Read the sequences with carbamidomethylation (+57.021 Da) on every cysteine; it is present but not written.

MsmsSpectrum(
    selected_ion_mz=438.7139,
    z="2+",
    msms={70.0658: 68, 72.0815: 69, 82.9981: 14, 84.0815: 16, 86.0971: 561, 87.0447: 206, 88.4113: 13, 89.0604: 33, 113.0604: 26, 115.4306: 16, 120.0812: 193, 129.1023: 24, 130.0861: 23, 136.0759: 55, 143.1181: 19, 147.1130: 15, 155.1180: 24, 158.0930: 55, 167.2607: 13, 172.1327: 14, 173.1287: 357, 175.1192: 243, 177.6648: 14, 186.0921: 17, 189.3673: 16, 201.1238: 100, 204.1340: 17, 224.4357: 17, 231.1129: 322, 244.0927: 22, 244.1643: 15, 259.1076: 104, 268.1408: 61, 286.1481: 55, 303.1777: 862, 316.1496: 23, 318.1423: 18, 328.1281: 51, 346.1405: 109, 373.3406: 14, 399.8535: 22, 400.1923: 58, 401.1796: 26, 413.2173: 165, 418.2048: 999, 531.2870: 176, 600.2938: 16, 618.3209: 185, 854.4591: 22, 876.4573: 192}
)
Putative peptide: [Gln->pyro-Glu]-QFSLDGAR [0.99]
PTMs: cyclisation to pyroglutamate on the N-terminus; Chemical formula: C38H57N11O13; Monoisotopic mass: 875.4137 Da; Mass error: -0.6 ppm; Intensity explained: 79%; Cleavages seen: 5 of 7; Source protein: Serine hydroxymethyltransferase (BJF96_g4155, A0A2J8F664); Residues: 360-367; Taxon: Verticillium dahliae; Precursor neutral mass: 875.413 Da; Stretches of unproven order: Q1-F2, G6-A7
Peak labels:
- 418.2048: y4
- 303.1777: y3
- 86.0971: Imm-L/I
- 173.1287: int SL-CO
- 231.1129: a2
- 175.1192: y1
- 120.0812: Imm-F
- 618.3209: y6
- 531.2870: y5
- 346.1405: b3
- 259.1076: b2
- 201.1238: int SL
- 400.1923: y4-H2O
- 286.1481: y3-NH3
- 158.0930: y1-NH3
- 328.1281: b3-H2O
- 401.1796: y4-NH3
- 316.1496: int SLD
- 244.0927: int DGA
- 318.1423: a3

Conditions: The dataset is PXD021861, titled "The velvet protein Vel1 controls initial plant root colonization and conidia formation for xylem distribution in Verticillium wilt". The sample under study is from Verticillium dahliae JR2. The digestion used trypsin. Data acquired on Q Exactive HF. Fragments with a clear isotope pattern were recalculated as singly charged ions.